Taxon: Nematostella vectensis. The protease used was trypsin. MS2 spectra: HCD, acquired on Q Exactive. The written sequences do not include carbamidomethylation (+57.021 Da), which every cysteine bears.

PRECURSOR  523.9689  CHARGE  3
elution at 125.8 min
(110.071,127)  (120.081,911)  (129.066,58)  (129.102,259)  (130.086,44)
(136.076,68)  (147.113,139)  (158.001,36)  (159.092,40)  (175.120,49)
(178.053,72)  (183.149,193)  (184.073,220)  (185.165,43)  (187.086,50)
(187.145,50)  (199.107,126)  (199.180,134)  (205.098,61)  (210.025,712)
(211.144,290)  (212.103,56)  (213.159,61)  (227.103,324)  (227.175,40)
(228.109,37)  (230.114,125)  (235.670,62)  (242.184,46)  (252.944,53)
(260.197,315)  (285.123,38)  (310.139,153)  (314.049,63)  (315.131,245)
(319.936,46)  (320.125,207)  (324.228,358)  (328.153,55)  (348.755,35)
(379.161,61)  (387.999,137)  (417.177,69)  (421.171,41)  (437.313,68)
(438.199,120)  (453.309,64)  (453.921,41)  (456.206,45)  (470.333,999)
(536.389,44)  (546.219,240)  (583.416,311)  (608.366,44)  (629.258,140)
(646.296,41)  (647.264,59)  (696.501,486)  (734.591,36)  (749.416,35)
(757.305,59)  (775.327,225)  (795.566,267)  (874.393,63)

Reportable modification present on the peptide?
No, none.

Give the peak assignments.
y(1)+ = 147.11; y(2)+ = 260.20; y(3)++ = 187.15; y(4)+ = 470.33; y(4)++ = 235.67; y(5)+ = 583.42; y(6)+ = 696.50; y(6)++ = 348.76; y(7)+ = 795.57; b(2)+ = 205.10; b(3)+ = 320.13; b(4)+ = 417.18; b(5)+ = 546.22; b(6)+ = 647.26; b(7)+ = 775.33; b(8)+ = 874.39; y(1)-H2O+ = 129.10; y(1)-NH3+ = 130.09; y(2)-H2O+ = 242.18; y(4)-NH3+ = 453.31; b(2)-H2O+ = 187.09; b(6)-H2O+ = 629.26; b(7)-H2O+ = 757.31; internal-LP-CO = 183.15; internal-VL-CO = 185.17; internal-PE-CO = 199.11; internal-LL-CO = 199.18; internal-LP = 211.14; internal-TQ-H2O = 212.10; internal-VL = 213.16; internal-PE = 227.10; internal-LL = 227.18; internal-TQ = 230.11; internal-LLP = 324.23; internal-LLPL = 437.31; internal-PETQ = 456.21; imm. F = 120.08

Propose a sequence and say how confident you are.
FGDPETQVLLPLLK
Reliability: confident
Alternatives: none in contention

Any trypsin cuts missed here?
Missed sites: 0.

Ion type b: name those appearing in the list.
b2, b3, b4, b5, b6, b7 and b8.

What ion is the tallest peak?
The peak at m/z 470.333 comes from y(4)+, that is, the last 4 residues (PLLK), charge 1+.

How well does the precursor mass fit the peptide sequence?
Theory gives m/z 523.9677; the error is then +2.2 ppm.